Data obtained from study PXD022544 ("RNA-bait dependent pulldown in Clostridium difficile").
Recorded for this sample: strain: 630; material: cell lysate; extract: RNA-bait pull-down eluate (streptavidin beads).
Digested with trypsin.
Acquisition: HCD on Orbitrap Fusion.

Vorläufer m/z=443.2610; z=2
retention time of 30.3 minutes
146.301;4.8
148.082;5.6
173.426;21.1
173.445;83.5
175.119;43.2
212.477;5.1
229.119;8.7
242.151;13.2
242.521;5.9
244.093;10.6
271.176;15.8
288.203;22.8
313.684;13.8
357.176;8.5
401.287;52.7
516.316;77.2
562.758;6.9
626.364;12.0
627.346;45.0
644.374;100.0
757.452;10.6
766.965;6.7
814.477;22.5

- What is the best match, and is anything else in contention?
  AGLQDILR (0.99)

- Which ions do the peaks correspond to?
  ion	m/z
y1	175.119
DI internal	229.119
b3	242.151
QD internal	244.093
y2-NH3	271.176
y2	288.203
y5-H2O^2+	313.684
LQD internal	357.176
y3	401.287
y4	516.316
y5-H2O	626.364
y5-NH3	627.346
y5	644.374
y6	757.452
y7	814.477

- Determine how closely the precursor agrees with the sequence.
  We calculate m/z 443.2613, so the error is -0.6 ppm.

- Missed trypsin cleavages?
  None present.

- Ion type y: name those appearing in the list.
  y1, y2, y3, y4, y5, y6 and y7.

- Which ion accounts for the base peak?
  What appears at m/z 644.374 is y5, namely the last 5 residues (QDILR), charge 1+.